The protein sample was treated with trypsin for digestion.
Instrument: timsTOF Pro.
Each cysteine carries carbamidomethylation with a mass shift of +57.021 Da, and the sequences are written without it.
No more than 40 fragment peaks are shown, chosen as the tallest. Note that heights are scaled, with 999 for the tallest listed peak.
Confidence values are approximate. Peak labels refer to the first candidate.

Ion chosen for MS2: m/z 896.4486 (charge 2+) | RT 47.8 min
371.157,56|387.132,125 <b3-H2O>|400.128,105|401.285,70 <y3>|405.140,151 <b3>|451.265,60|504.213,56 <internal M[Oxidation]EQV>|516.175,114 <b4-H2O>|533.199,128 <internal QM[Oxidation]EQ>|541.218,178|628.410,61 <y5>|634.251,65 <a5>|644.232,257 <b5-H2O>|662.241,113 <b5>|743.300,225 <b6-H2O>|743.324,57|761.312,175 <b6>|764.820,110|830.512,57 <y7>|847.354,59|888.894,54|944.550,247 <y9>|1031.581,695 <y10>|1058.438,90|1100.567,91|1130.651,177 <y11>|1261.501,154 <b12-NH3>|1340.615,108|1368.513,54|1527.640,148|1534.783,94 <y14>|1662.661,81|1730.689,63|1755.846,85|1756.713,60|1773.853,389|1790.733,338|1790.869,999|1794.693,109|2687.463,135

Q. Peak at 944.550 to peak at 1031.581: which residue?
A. For a gap of 87.031, the match is serine (S), with residue mass 87.032.

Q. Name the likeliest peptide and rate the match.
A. EQM[Oxidation]EQVSGGTTNLILR
Probability: 99%
Lower-ranked matches: n/a

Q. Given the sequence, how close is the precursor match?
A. Since the calculated m/z is 896.4489, the error works out to -0.3 ppm.